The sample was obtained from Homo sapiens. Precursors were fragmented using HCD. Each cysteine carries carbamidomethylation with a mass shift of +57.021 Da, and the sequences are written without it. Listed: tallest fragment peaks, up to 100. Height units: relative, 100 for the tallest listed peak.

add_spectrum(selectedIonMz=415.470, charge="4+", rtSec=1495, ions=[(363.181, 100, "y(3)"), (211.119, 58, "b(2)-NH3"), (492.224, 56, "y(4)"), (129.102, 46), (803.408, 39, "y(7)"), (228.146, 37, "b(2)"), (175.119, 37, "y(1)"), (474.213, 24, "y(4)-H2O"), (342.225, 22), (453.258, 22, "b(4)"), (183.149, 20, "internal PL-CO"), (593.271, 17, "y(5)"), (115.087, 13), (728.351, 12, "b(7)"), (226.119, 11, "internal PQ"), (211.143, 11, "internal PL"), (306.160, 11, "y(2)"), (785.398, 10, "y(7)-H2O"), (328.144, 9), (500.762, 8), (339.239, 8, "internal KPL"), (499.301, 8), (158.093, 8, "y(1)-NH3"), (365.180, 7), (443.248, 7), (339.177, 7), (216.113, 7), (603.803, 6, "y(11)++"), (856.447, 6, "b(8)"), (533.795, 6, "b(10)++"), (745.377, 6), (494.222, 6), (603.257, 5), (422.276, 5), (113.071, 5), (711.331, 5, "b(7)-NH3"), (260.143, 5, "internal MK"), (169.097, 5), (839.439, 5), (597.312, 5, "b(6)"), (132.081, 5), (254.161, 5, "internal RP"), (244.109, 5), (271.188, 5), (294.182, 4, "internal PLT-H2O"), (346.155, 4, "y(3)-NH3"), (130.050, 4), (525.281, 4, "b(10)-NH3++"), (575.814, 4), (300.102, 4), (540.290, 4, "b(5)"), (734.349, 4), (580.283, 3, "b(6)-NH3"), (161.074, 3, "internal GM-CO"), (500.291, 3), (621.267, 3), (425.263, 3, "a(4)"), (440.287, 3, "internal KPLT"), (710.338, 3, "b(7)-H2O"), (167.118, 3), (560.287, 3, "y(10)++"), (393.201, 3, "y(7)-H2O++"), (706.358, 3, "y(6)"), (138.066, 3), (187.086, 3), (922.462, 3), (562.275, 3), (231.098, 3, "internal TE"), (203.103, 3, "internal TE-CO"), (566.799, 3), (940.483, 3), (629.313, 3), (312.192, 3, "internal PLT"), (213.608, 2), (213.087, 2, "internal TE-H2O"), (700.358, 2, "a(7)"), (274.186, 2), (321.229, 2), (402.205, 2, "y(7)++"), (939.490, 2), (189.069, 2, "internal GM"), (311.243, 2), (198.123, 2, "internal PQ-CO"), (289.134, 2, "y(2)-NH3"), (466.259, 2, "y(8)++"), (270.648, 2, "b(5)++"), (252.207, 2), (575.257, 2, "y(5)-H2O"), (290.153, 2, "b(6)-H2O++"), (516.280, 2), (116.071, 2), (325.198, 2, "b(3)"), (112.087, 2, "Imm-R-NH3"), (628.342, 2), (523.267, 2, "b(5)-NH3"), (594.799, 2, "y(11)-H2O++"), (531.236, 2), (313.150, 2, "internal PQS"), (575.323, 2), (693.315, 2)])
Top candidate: ARPQSGMKPLTEGMR (0.90)
Modifications: none
Matched intensity: 70%
Cleavages seen: 13 of 14
Species: Homo sapiens
Measured neutral mass: 1657.851 Da
Stretches of unproven order: A1-R2